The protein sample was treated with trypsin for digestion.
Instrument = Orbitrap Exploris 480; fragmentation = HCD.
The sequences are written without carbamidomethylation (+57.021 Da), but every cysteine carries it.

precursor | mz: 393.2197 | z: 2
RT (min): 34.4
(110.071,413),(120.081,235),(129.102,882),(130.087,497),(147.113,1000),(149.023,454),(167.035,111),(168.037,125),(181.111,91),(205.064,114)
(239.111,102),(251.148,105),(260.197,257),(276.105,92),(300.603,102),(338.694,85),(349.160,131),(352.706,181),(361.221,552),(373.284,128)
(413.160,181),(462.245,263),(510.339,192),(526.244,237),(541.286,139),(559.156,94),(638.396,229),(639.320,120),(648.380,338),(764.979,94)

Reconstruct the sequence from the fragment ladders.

Precursor at m/z 393.2197 and 2+, hence neutral mass 784.425 Da.

y fragments, read from the C-terminus, starting with one water and one proton (19.018):
y1 147.113: +128.095 = K
y2 260.197: +113.084 = L/I
y3 373.284: +113.087 = L/I
y4 510.339: +137.055 = H
y ion 638.396: +128.057 = a gap that fits Q, or A + G (order open)
Last y -> MH+ (whole peptide): 147.04 = M(+15.99)

b ladder, starting at 1.007 for a proton, read from the N-terminus:
b2 205.064: +204.057 = a gap that fits G + M(+15.99) (order open)
b4 413.160: +208.096 = a gap that fits A + H (order open)
b5 526.244: +113.084 = L/I
From the last b ion to the whole peptide (MH+ - H2O): 241.18 = a gap that fits K + L/I (order open)

Between the cleavages of b 205.064 and y 638.396, by the precursor mass: 57.02 = G
Between the cleavages of b 205.064 and y 510.339, by the precursor mass: 71.04 = A

We match the spectrum to M[+15.9949]GAHLIK, calculated mass 784.427 Da. The mass differences alone cannot distinguish L from I.

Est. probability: 0.99
Annotated peaks:
y(1) +K	147.113
y(2) +I	260.197
y(3) +L	373.284
y(4) +H	510.339
y(6) +GA	638.396
b(2) +M[+15.9949]G	205.064
b(4) +AH	413.160
b(5) +L	526.244
y(1)-H2O	129.102
y(1)-NH3	130.087
b(4)-CH4SO	349.160
b(5)-CH4SO	462.245
precursor-CH4SO²⁺	361.221
int. HL	251.148
immonium H	110.071